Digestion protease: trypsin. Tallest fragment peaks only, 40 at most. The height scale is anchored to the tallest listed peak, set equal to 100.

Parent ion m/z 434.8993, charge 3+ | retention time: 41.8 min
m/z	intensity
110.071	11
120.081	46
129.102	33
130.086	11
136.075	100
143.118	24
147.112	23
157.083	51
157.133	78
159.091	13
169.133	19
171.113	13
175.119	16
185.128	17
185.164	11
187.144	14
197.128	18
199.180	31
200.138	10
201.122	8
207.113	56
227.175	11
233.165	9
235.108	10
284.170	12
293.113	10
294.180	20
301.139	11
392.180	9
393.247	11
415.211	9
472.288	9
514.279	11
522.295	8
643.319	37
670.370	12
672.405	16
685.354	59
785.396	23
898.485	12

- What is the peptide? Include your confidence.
  AYGLIDGVVMHK [confident]

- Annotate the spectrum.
  H immonium = 110.07, y1-H2O = 129.10, y1-NH3 = 130.09, Y immonium = 136.08, y1 = 147.11, a2 = 207.11, b2 = 235.11, y2 = 284.17, y3 = 415.21, y4 = 514.28, y6 = 670.37, y7 = 785.40, y8 = 898.49

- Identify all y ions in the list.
  y1, y2, y3, y4, y6, y7 and y8.

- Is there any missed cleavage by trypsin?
  It has none.

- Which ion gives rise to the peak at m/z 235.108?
  m/z 235.108 corresponds to b2, i.e. the first 2 residues (AY), charge 1+.